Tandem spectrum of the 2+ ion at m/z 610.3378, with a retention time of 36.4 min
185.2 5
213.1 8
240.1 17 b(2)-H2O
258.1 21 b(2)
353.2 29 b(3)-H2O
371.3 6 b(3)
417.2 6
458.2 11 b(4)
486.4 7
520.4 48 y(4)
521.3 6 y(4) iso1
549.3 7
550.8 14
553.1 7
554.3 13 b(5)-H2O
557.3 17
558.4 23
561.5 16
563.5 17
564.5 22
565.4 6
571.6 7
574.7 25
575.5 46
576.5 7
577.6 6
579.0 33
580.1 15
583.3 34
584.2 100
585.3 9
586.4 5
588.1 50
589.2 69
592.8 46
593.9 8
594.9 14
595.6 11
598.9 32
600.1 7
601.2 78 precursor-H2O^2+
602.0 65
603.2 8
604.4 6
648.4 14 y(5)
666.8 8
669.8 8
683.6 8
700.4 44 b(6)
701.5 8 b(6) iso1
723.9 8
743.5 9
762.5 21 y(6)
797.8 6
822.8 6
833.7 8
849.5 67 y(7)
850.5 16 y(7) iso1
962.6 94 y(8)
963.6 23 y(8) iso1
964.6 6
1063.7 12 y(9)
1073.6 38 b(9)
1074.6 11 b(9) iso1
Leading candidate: [+57.0215]-VTLSNQPYIK - leaning, 80%; or something unlisted - doubtful, 20%
Observed mass: 1218.661 Da

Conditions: Sample from Mus musculus. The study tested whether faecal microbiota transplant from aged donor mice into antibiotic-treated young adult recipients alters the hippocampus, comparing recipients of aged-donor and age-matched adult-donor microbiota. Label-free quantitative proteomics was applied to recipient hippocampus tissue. Enzyme: trypsin. Instrument used: Orbitrap Fusion ETD. Fragmentation used: CID. Fragments were measured at unit resolution, so match them within 0.5 m/z.